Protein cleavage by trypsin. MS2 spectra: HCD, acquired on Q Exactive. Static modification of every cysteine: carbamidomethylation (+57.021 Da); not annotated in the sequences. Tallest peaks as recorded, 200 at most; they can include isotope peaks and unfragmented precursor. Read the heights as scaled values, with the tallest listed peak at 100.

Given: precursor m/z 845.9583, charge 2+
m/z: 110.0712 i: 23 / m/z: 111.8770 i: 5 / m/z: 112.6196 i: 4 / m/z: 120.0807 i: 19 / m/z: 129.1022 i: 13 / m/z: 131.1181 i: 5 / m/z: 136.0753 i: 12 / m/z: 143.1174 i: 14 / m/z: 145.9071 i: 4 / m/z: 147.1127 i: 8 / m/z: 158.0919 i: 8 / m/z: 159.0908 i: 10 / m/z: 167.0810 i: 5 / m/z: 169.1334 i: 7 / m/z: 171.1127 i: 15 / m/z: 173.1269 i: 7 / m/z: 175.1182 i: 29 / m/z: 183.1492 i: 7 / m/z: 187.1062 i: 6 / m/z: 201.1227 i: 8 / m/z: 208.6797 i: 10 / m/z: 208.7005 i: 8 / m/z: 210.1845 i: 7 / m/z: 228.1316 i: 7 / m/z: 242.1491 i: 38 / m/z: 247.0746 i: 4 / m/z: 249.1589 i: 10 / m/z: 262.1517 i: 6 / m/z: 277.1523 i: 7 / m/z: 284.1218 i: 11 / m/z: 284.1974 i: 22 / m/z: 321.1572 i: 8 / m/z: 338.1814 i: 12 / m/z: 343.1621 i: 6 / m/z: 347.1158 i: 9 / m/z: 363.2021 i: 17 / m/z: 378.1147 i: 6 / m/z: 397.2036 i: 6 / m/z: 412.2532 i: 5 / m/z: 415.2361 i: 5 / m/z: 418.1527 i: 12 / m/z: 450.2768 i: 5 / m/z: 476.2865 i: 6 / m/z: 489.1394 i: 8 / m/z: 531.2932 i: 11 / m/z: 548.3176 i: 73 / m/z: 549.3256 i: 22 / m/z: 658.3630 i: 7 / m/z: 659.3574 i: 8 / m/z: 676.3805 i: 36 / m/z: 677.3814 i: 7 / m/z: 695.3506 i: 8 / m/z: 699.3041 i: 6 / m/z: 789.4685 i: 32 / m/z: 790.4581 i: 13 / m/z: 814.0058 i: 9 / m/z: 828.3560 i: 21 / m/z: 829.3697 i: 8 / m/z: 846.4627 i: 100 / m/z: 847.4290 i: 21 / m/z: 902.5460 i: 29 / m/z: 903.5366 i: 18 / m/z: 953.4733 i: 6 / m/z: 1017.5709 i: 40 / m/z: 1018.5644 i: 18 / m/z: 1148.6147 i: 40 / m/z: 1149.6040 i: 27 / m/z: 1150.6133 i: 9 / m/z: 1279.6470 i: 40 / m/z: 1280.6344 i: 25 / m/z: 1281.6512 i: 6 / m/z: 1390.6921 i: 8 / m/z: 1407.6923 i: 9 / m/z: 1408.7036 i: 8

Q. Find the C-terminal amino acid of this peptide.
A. That is arginine (R).

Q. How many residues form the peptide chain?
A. Length: 14 residues.

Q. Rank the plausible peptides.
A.
* GLIQMMDLLQPIYR | secure, 99%

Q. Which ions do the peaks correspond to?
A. y4 (548.3176), y10 (1279.6470), y9 (1148.6147), y8 (1017.5709), internal IQ (242.1491), y5 (676.3805), y6 (789.4685), y1 (175.1182), y7 (902.5460), b3 (284.1974), y4 isotope (549.3256), b2 (171.1127), a2 (143.1174), Imm-Y (136.0753), y2 (338.1814), y4-NH3 (531.2932), internal IY-CO (249.1589), y11 (1407.6923), y11 isotope (1408.7036), y11-NH3 (1390.6921), y2-NH3 (321.1572), y1-NH3 (158.0919), y11-H2O^2+ (695.3506), y5-NH3 (659.3574), internal IY (277.1523), y5 isotope (677.3814), internal MMD (378.1147), b4 (412.2532), internal MD (247.0746)